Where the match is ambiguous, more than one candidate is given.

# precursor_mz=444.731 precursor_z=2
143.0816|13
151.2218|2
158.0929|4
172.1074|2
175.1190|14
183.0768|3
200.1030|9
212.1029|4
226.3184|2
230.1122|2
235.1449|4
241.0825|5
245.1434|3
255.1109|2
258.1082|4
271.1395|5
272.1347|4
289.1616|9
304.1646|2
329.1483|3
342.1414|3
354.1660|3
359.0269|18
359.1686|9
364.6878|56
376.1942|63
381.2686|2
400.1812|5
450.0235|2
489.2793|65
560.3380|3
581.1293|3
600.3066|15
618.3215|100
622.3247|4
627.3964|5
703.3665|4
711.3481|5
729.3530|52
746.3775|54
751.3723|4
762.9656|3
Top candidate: AAQELSNR (confidence 99%)
Formula: C35H61N13O14 | Monoisotopic mass: 887.4461 Da | Share of listed intensity explained: 86% | Bond coverage: 6 of 7 | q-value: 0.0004 | Observed mass: 887.447 Da | Stretches of unproven order: none
Fragment ions:
175.1190 → y1
289.1616 → y2
376.1942 → y3
489.2793 → y4
245.1434 → y4^2
618.3215 → y5
746.3775 → y6
143.0816 → b2
271.1395 → b3
400.1812 → b4
600.3066 → b6
158.0929 → y1-NH3
272.1347 → y2-NH3
359.1686 → y3-NH3
729.3530 → y6-NH3
364.6878 → y6-H2O^2
172.1074 → int. AQ-CO
200.1030 → int. AQ
230.1122 → int. QE-CO
258.1082 → int. QE
329.1483 → int. AQE

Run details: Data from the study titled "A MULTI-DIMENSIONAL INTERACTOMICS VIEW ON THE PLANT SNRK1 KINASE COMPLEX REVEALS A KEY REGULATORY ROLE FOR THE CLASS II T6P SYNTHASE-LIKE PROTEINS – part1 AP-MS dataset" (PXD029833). Sample: Arabidopsis thaliana. Digestion enzyme: trypsin.